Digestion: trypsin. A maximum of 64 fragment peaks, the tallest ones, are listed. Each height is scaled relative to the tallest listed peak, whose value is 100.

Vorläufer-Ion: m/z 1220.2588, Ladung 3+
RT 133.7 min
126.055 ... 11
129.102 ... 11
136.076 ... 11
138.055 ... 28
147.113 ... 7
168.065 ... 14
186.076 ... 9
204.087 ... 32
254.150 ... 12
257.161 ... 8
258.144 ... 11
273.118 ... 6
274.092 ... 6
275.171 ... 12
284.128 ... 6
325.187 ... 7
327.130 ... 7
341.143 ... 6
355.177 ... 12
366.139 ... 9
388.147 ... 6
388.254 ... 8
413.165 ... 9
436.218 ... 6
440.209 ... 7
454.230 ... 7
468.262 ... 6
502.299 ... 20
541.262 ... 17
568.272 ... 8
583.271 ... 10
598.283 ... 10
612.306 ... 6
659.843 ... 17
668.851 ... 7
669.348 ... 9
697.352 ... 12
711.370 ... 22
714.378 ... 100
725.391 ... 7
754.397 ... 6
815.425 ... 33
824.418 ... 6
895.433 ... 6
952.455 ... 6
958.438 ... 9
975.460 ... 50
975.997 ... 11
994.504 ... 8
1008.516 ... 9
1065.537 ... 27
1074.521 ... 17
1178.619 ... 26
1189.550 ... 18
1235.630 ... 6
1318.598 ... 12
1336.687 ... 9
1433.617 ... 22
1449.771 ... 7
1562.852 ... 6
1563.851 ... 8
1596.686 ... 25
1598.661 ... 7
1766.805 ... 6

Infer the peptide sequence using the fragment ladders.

For precursor m/z 1220.2588 and charge 3+: neutral mass 3657.755 Da.

The y series goes from the C-terminus, and its starting value is water plus a proton (19.018):
y1 147.113: +128.095 = K
y2 275.171: +128.058 = Q
y3 388.254: +113.083 = L/I
y4 502.299: +114.045 = N
y6 714.378: +212.079 = a mass that would fit D + P
y7 815.425: +101.047 = T
y8 975.460: +160.035 = C(+57.02)
y9 1074.521: +99.061 = V
y10 1189.550: +115.029 = D
y11 1318.598: +129.048 = E
y12 1433.617: +115.019 = D
y13 1596.686: +163.069 = Y
y15 1766.805: +170.119 = a mass that would fit A + V, or G + L/I
Mass difference, last y ion to MH+: 1891.96 = a stretch that the mass alone does not identify

b series, read from the N-terminus, beginning at a proton (1.007):
b(n) 325.187: +324.180 = a stretch that the mass alone does not identify
b(n) 454.230: +129.043 = E
b(n) 583.271: +129.041 = E
b(n) 711.370: +128.099 = K
b(n) 994.504: +283.134 = a mass that would fit P + W
b(n) 1065.537: +71.033 = A
b(n) 1178.619: +113.082 = L/I
b(n) 1235.630: +57.011 = G
b(n) 1336.687: +101.057 = T
b(n) 1449.771: +113.084 = L/I
b(n) 1562.852: +113.081 = L/I

b 1562.852 plus y 1766.805 differs from the neutral mass plus two protons by 330.11 = a stretch that the mass alone does not identify

What the steps support is {324.180}EEK{283.134}ALGTLL{330.11}{170.119}YDEDVC[+57.0215]T{212.079}NLQK; they leave the rest open. L is written for L/I.

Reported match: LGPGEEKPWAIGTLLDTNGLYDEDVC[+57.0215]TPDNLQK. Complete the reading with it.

324.180: LGPG, 324.180 by calculation
283.134: PW, 283.132 by calculation
330.11: DTN, 330.118 by calculation
170.119: GL, 170.106 by calculation
212.079: PD, 212.080 by calculation
Whole peptide: calculated 3657.751 Da, measured 3657.755.

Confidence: 0.99
Fragment assignments: 714.378 y6, 975.460 y8, 815.425 y7, 1065.537 b10, 1178.619 b11, 1596.686 y13, 1433.617 y12, 711.370 b7, 502.299 y4, 1189.550 y10, 541.262 int. PGEEK, 659.843 b13-H2O^2, 1074.521 y9, 697.352 y6-NH3, 1318.598 y11, 355.177 int. PWA, 275.171 y2, 136.076 imm. Y, 129.102 y1-H2O, 258.144 y2-NH3, 583.271 b6, 413.165 int. PGEE, 958.438 y8-NH3, 669.348 b13^2 iso1, 1336.687 b13, 994.504 b9, 1563.851 b15 iso1, 568.272 int. PDNLQ, 257.161 y2-H2O, 388.254 y3, 147.113 y1, 1449.771 b14, 327.130 int. PDN, 725.391 b14^2, 325.187 b4, 454.230 b5, 668.851 b13^2, 388.147 int. DTNG, 1235.630 b12, 1562.852 b15, 468.262 int. PWAI, 341.143 int. GPGE, 436.218 b5-H2O, 273.118 int. TNG, 1766.805 y15